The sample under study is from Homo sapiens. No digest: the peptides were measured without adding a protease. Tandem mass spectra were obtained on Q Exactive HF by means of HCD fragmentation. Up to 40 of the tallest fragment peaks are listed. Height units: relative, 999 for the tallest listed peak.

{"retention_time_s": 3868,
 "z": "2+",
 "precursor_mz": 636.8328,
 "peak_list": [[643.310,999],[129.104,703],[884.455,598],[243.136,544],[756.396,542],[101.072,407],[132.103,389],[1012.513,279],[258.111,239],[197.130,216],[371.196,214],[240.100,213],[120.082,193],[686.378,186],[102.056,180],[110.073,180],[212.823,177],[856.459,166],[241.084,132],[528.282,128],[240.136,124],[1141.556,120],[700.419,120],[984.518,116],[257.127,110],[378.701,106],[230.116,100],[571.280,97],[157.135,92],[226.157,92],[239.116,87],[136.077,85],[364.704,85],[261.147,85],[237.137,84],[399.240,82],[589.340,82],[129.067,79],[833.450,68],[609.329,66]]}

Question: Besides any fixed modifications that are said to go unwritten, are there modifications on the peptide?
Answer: No, none to report.

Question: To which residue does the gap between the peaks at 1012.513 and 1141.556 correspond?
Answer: Difference 129.043, in line with glutamate (E) (residue mass 129.043).

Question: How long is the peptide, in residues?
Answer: Length: 10 residues.

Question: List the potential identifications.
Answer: QELQQKEQEL
Reliability: 0.95
Alternatives: EQLDERLQEL (prob. 0.05)
Different peptides fit this precursor.

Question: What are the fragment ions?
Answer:
a1	101.07
immonium E	102.06
y1	132.10
a2	230.12
b2-18	240.10
b2-17	241.08
y2-18	243.14
QQ internal	257.13
b2	258.11
y2	261.15
b3	371.20
y6-18(2+)	378.70
b9(2+)	571.28
y6-18	756.40
a7	856.46
b7	884.46
a8	984.52
b8	1012.51
b9	1141.56

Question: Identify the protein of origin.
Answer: Coiled-coil domain-containing protein 200 (CCDC200, A0A1B0GVQ3), residues 28 to 37.